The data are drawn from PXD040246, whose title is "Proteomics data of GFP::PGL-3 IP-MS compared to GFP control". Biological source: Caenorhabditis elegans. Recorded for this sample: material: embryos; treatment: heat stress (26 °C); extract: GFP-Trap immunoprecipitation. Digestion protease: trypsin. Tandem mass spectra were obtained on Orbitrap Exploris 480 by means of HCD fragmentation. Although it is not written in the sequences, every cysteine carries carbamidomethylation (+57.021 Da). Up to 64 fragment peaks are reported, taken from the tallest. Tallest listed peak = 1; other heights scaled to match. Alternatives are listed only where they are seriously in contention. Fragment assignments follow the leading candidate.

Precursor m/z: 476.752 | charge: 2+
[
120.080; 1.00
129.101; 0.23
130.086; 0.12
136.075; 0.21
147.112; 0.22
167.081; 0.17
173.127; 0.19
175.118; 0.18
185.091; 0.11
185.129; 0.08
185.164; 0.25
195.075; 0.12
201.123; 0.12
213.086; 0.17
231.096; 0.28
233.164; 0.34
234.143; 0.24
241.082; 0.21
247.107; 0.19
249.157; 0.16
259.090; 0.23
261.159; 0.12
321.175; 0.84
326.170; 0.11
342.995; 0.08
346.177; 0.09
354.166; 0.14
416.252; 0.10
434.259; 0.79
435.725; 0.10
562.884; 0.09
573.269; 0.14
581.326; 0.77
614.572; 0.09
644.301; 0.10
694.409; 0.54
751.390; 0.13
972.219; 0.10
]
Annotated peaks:
m/z 147.112: y1 +K
m/z 234.143: y2 +S
m/z 321.175: y3 +S
m/z 434.259: y4 +L
m/z 581.326: y5 +F
m/z 694.409: y6 +L
m/z 259.090: b2 +EE
m/z 129.101: y1-H2O
m/z 130.086: y1-NH3
m/z 416.252: y4-H2O
m/z 241.082: b2-H2O
m/z 354.166: b3-H2O
m/z 231.096: a2
m/z 173.127: LS-CO internal
m/z 201.123: LS internal
m/z 233.164: LF-CO internal
m/z 261.159: LF internal
m/z 120.080: F immonium
Putative IDs:
#1 EELFLSSK - confident
Modifications: none | Bonds covered: 6 of 7 | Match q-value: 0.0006 | Neutral mass: 951.489 Da | Residues the ladder does not order: none